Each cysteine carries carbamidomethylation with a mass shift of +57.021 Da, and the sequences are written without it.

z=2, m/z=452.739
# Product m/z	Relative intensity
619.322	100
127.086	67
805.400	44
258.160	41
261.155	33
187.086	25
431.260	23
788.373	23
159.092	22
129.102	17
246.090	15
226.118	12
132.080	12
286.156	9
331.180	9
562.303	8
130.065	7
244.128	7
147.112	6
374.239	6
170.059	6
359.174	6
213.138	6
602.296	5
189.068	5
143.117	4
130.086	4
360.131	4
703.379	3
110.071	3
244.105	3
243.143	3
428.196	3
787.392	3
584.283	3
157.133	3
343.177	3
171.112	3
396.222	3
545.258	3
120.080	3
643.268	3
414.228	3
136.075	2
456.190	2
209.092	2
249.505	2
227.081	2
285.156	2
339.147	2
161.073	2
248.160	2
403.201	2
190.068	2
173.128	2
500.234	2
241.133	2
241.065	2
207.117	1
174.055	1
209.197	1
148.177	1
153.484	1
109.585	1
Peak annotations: 129.102 = y1-18, 130.086 = y1-17, 143.117 = GL-28 internal, 147.112 = y1, 159.092 = imm W, 161.073 = GM-28 internal, 171.112 = GL internal, 189.068 = GM internal, 243.143 = y2-18, 244.128 = y2-17, 246.090 = GMG internal, 258.160 = a2, 261.155 = y2, 285.156 = GLN internal, 286.156 = b2, 343.177 = b3, 359.174 = GMGL internal, 374.239 = y3, 403.201 = y7^2, 431.260 = y4, 562.303 = y5, 602.296 = y6-17, 619.322 = y6, 788.373 = y7-17, 805.400 = y7
Putative peptide: VWGMGLNK, probability 0.99
Calculated mass: 903.4637 Da
Precursor neutral mass: 903.463 Da
Residues whose order the peaks leave open: none

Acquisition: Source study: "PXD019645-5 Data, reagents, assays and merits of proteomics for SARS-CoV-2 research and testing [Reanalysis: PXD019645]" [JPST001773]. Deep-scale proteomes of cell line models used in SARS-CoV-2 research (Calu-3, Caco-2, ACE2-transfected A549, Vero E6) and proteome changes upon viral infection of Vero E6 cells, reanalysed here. Protease used: trypsin. Which instrument? Orbitrap Fusion Lumos.